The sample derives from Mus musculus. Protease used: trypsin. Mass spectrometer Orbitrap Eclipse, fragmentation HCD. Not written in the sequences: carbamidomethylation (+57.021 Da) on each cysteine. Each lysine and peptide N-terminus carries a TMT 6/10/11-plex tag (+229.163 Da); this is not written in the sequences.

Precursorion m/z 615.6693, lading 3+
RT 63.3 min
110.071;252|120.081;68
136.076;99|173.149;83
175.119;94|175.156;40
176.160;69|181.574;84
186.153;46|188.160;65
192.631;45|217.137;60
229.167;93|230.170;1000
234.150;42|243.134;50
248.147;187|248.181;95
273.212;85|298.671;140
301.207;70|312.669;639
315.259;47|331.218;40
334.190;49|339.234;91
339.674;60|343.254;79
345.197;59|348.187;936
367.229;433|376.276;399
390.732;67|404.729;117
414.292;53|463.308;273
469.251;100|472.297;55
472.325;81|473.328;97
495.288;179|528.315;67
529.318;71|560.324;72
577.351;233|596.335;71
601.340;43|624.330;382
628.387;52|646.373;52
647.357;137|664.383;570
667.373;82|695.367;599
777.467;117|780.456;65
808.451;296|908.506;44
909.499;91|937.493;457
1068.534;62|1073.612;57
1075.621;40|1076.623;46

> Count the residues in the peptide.
12 residues.

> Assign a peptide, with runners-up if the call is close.
HQEALEMISNSK, probability 0.99

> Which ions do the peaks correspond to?
imm H 110.07; intact tag 230.17; LE internal 243.13; b2++ 248.15; b3++ 312.67; a1+ 339.23; b4-NH3++ 339.67; b4++ 348.19; b1+ 367.23; y1+ 376.28; b5++ 404.73; y2+ 463.31; b6++ 469.25; b2+ 495.29; y3-NH3+ 560.32; y3+ 577.35; a3+ 596.34; b3+ 624.33; y4-H2O+ 646.37; y4-NH3+ 647.36; y4+ 664.38; a4+ 667.37; b4+ 695.37; y5+ 777.47; a5+ 780.46; b5+ 808.45; y6+ 908.51; a6+ 909.50; b6+ 937.49; b7+ 1068.53

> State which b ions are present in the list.
b1, b2, b3, b4, b5, b6 and b7.

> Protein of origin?
Secernin-3 (Scrn3, Q3TMH2), residues 351 to 362.

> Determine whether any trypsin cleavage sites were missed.
No missed sites.

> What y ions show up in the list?
y1, y2, y3, y4, y5 and y6.